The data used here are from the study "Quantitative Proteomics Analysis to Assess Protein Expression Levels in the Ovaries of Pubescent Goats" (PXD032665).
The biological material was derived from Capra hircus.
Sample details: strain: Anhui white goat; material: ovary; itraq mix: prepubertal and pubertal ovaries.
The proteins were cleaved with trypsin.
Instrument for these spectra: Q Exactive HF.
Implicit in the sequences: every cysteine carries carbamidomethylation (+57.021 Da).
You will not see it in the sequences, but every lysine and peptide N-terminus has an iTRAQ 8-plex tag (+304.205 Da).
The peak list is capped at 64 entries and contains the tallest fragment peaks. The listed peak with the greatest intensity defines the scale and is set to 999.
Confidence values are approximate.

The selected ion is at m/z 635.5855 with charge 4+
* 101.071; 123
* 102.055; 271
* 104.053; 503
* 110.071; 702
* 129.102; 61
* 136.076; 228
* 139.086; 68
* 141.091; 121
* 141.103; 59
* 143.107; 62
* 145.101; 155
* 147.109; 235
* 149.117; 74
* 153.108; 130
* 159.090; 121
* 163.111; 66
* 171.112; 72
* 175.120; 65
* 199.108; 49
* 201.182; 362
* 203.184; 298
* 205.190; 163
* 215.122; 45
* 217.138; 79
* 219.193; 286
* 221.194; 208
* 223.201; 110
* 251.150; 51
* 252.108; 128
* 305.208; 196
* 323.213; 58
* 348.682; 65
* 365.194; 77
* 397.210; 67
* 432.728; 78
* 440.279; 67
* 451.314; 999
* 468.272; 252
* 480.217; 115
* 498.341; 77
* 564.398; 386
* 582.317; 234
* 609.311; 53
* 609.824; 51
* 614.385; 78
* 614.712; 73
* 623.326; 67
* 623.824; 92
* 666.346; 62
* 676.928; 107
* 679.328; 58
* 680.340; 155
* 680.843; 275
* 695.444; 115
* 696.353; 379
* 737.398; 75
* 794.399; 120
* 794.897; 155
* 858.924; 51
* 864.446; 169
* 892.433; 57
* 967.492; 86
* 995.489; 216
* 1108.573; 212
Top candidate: YNNPAMLHNIDQEMLK - 99%
Formula: C97[13C]14H179N29[15N]2O32S2
Theoretical neutral mass: 2538.3184 Da
Precursor mass error: -2.2 ppm
Bonds covered: 12 of 15
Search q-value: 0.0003
Observed mass: 2538.313 Da
Stretches of unproven order: P4-A5, I10-D11, Q12-E13
Fragment matches:
- 101.071: Imm-Q
- 102.055: Imm-E
- 104.053: Imm-M
- 110.071: Imm-H
- 136.076: Imm-Y
- 251.150: LH internal
- 252.108: HN internal
- 365.194: LHN internal
- 440.279: a1
- 451.314: y1
- 468.272: b1
- 480.217: HNID internal
- 564.398: y2
- 582.317: b2
- 623.326: b8(2+)
- 623.824: b8(2+) 13C
- 679.328: b3-NH3
- 680.340: b9(2+)
- 695.444: y3
- 696.353: b3
- 794.399: b11(2+)
- 794.897: b11(2+) 13C
- 864.446: b5
- 967.492: a6
- 995.489: b6
- 1108.573: b7